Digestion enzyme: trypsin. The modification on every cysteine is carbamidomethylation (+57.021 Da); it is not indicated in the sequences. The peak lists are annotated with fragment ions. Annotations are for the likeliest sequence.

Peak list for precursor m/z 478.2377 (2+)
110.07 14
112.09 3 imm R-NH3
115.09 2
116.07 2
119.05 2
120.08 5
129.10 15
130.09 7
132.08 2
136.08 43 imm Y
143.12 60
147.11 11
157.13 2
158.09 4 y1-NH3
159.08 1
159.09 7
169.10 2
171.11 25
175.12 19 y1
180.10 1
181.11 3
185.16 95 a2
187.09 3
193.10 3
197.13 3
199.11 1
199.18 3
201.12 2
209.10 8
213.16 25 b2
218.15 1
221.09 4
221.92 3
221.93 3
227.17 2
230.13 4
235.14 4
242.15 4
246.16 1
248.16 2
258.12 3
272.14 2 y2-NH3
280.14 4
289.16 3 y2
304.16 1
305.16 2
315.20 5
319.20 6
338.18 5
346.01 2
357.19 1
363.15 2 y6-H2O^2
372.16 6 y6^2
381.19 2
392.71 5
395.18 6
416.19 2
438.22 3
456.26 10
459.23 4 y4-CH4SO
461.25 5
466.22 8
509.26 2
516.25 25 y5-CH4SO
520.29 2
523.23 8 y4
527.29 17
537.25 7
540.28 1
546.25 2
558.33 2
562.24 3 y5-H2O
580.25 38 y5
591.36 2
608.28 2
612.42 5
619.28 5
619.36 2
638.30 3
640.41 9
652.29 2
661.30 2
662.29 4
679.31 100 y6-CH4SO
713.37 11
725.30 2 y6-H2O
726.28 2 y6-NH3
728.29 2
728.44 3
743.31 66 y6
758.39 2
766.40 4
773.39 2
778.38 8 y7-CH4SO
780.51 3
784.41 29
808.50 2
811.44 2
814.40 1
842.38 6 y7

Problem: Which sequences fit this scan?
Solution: LVYGSM[+15.9949]NR (high)

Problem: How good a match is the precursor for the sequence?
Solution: The theoretical value, m/z 478.2369, yields a relative error of +1.6 ppm.